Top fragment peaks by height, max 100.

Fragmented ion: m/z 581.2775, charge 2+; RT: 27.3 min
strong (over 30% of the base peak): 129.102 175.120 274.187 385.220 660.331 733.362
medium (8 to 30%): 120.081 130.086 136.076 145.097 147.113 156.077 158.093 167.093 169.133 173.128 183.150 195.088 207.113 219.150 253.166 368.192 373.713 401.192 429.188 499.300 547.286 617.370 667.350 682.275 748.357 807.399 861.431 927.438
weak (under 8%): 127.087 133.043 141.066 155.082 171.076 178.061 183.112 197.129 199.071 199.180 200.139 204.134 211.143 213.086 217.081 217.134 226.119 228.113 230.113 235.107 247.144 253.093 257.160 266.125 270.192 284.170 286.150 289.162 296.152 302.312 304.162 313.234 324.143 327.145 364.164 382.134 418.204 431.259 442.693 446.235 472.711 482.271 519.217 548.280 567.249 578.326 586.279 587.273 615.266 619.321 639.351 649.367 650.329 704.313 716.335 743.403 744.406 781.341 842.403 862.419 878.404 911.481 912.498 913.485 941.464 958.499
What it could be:
- YAGHWTGDVR | 0.99
Modifications: none
Calculated monoisotopic mass: 1160.5363 Da
Bond coverage: 6 of 9
Protein match: Lysosomal alpha-glucosidase (Gaa, P70699)
Location: 609-618
Organism: Mus musculus
Observed mass: 1160.540 Da
Order not fixed by the main ion series: Y1-A2, G3-H4, G7-D8
Peak labels: {"136.076": "Imm-Y", "158.093": "y1-NH3", "175.120": "y1", "207.113": "a2", "235.107": "b2", "257.160": "y2-NH3", "266.125": "internal AGH", "274.187": "y2", "401.192": "a4", "429.188": "b4", "446.235": "y4", "547.286": "y5", "587.273": "a5", "615.266": "b5", "716.335": "y6-NH3", "733.362": "y6", "927.438": "y8"}

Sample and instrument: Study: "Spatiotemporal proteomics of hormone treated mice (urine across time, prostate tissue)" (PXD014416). The material is from Mus musculus. Experimental condition: material: prostate; treatment: untreated; time: 8 weeks. The digest was prepared with trypsin. Instrument used: Q Exactive. Fragmentation used: HCD.